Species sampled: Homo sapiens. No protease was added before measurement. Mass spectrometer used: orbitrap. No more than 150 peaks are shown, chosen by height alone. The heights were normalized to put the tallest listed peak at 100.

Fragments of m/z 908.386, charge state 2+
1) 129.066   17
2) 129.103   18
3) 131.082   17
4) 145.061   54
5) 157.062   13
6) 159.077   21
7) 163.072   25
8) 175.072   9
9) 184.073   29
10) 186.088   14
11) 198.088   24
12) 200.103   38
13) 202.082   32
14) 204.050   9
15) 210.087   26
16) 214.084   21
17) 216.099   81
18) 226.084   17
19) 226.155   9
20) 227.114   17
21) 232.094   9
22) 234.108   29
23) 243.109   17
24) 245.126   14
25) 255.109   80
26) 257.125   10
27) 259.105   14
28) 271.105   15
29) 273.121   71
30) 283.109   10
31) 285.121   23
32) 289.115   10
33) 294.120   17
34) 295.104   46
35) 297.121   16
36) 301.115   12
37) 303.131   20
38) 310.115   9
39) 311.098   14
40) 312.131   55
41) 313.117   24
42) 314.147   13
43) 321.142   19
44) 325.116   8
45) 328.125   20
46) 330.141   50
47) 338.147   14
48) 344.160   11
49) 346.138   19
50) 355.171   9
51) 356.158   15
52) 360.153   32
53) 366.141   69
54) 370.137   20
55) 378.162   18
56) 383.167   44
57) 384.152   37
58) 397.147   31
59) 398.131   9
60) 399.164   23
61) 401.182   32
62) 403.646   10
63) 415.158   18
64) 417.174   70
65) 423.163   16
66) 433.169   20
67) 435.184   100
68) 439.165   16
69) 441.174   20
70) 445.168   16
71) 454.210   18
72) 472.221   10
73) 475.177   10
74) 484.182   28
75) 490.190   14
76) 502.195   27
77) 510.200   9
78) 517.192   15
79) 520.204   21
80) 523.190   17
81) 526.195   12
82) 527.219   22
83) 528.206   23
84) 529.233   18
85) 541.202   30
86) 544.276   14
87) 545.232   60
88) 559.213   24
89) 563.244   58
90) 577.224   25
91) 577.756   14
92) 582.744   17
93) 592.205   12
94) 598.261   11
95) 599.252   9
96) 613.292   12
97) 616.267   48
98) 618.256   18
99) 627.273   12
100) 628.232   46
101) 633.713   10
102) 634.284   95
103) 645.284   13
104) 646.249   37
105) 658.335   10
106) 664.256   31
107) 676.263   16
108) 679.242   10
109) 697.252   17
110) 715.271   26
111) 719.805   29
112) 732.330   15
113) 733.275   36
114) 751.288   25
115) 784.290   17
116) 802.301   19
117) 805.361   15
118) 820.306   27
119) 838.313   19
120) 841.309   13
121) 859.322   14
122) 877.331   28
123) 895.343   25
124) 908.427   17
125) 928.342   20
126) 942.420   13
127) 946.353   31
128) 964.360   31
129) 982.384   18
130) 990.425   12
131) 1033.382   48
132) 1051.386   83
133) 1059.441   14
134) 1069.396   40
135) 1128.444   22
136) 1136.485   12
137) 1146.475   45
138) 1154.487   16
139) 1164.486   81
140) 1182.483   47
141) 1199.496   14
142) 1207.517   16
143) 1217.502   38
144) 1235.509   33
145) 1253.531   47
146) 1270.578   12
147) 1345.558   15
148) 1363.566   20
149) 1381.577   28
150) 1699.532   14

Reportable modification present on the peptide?
None.

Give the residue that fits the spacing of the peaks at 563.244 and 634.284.
Taking the difference yields 71.040, in agreement with alanine (A), residue mass 71.037.

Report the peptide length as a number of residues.
A total of 23 residues.

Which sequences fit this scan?
- SSGGGSSGSSSGSSIAQGGSAGS | 99%

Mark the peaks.
y2 at 163.072 | y3 at 234.108 | y4 at 321.142 | y5 at 378.162 | y6 at 435.184 | y7 at 563.244 | y8 at 634.284 | b2 at 175.072 | b3 at 232.094 | b4 at 289.115 | b5 at 346.138 | b6 at 433.169 | b7 at 520.204 | b8 at 577.224 | b9 at 664.256 | b10 at 751.288 | b11 at 838.313 | b12 at 895.343 | b13 at 982.384 | b14 at 1069.396 | b15 at 1182.483 | b16 at 1253.531 | b17 at 1381.577 | y2-H2O at 145.061 | y3-H2O at 216.099 | y4-H2O at 303.131 | y5-H2O at 360.153 | y6-H2O at 417.174 | y7-H2O at 545.232 | y8-H2O at 616.267 | b2-H2O at 157.062 | b3-H2O at 214.084 | b4-H2O at 271.105 | b5-H2O at 328.125 | b6-H2O at 415.158 | b7-H2O at 502.195 | b8-H2O at 559.213 | b9-H2O at 646.249 | b10-H2O at 733.275 | b11-H2O at 820.306 | b12-H2O at 877.331 | b13-H2O at 964.360 | b14-H2O at 1051.386 | b15-H2O at 1164.486 | b16-H2O at 1235.509 | b17-H2O at 1363.566 | int AG at 129.066 | int SA-CO at 131.082 | int SA at 159.077 | int SGG-H2O at 184.073 | int QG at 186.088 | int AQ at 200.103 | int SGG at 202.082 | int QGG at 243.109 | int AQG at 257.125 | int SGGG at 259.105 | int GGSA at 273.121 | int AQGG at 314.147 | int QGGS at 330.141

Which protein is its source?
Corneodesmosin (CDSN, Q15517), residues 83 to 105.